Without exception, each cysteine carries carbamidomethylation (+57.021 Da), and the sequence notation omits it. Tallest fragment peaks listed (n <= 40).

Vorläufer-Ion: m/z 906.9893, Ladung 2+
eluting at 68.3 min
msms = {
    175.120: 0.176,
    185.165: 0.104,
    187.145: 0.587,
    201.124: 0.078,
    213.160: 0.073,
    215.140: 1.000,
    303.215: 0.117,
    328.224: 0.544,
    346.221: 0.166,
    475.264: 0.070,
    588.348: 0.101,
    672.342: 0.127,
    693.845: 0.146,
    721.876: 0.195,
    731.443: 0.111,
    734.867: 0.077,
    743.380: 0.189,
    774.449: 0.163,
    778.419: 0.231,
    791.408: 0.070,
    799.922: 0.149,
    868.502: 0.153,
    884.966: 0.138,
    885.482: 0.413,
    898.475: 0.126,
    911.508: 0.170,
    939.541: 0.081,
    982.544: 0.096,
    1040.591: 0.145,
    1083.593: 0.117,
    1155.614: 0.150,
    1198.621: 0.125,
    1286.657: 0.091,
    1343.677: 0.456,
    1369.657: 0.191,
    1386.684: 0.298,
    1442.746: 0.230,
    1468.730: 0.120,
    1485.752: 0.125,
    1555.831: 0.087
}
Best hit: no reliable match

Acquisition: This sample is of Methanococcus maripaludis origin. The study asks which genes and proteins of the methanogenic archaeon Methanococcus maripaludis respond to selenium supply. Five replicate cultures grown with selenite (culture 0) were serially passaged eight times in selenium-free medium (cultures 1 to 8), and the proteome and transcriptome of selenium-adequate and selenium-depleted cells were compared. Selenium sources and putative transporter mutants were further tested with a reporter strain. Conditions of this sample: strain: JJ (DSM 2067); genome: CP026606; material: cells; medium: McSe medium. enzyme=trypsin. For these measurements the instrument was Q Exactive and fragmentation was done by HCD.